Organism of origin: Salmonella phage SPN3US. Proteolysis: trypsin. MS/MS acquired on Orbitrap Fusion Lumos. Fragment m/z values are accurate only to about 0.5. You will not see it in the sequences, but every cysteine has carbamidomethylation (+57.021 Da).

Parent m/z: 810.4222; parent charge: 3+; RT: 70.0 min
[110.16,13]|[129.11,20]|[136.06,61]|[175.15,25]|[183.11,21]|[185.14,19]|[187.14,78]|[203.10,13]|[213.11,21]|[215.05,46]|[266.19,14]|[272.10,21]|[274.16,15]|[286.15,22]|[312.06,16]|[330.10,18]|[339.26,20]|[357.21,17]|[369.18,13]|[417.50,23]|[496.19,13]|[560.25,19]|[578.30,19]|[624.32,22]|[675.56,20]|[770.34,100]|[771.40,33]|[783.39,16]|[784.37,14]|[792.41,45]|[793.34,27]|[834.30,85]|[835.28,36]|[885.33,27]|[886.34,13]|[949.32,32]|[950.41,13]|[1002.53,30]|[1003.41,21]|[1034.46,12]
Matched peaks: Imm-H = 110.16 | Imm-Y = 136.06 | y1+ = 175.15 | a2+ = 187.14 | b2+ = 215.05 | b3+ = 286.15 | b4-H2O+ = 339.26 | b4+ = 357.21 | y6++ = 369.18 | y4+ = 496.19 | y5+ = 624.32 | b13-H2O++ = 675.56 | b8+ = 792.41 | b8+ iso1 = 793.34 | y7+ = 834.30 | y7+ iso1 = 835.28 | y8+ = 949.32 | y8+ iso1 = 950.41 | b10+ = 1002.53 | b10+ iso1 = 1003.41
Plausible peptides:
1) TLAAVAHQPLYTTLDPLQSM[Oxidation]SR 99%
Mods: oxidation on M20
Theoretical neutral mass: 2428.2420 Da
Intensity explained: 58%
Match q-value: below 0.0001
Precursor neutral mass: 2428.245 Da